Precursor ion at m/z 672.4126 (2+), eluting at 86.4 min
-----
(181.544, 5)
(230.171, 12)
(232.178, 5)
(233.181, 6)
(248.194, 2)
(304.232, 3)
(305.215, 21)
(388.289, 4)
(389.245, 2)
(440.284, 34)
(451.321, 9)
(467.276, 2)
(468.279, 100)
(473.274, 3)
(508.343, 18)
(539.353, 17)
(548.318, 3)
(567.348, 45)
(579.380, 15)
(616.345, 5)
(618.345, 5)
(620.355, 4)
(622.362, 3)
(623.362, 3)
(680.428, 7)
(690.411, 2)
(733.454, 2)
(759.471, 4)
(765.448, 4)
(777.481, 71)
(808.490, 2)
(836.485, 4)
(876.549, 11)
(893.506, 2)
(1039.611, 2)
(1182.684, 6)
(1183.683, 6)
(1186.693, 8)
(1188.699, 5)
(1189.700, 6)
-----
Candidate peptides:
#1 [+304.2071]-YVPTAGK[+304.2071]	confident, 99%
Chemical formula: C50[13C]14H104N10[15N]4O16; Monoisotopic mass: 1342.8106 Da; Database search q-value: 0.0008
Matched peaks:
-----
(181.544, 5) unknown
(230.171, 12) unknown
(232.178, 5) unknown
(233.181, 6) unknown
(248.194, 2) unknown
(304.232, 3) unknown
(305.215, 21) cleaved tag
(388.289, 4) unknown
(389.245, 2) y5^2
(440.284, 34) a1
(451.321, 9) y1
(467.276, 2) unknown
(468.279, 100) b1
(473.274, 3) unknown
(508.343, 18) y2
(539.353, 17) a2
(548.318, 3) unknown
(567.348, 45) b2
(579.380, 15) y3
(616.345, 5) unknown
(618.345, 5) unknown
(620.355, 4) unknown
(622.362, 3) unknown
(623.362, 3) unknown
(680.428, 7) y4
(690.411, 2) unknown
(733.454, 2) unknown
(759.471, 4) y5-H2O
(765.448, 4) b4
(777.481, 71) y5
(808.490, 2) a5
(836.485, 4) b5
(876.549, 11) y6
(893.506, 2) b6
(1039.611, 2) unknown
(1182.684, 6) unknown
(1183.683, 6) unknown
(1186.693, 8) unknown
(1188.699, 5) unknown
(1189.700, 6) unknown
-----

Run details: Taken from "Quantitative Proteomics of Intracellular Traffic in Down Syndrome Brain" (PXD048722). In terms of species, the sample is from Mus musculus. Sample conditions: strain: Ts65Dn x B6C3F1 offspring; material: cerebral cortex synaptic fraction; extract: Triton-insoluble synaptic fraction. Digestion of the proteins employed trypsin. Data were collected on Orbitrap Fusion.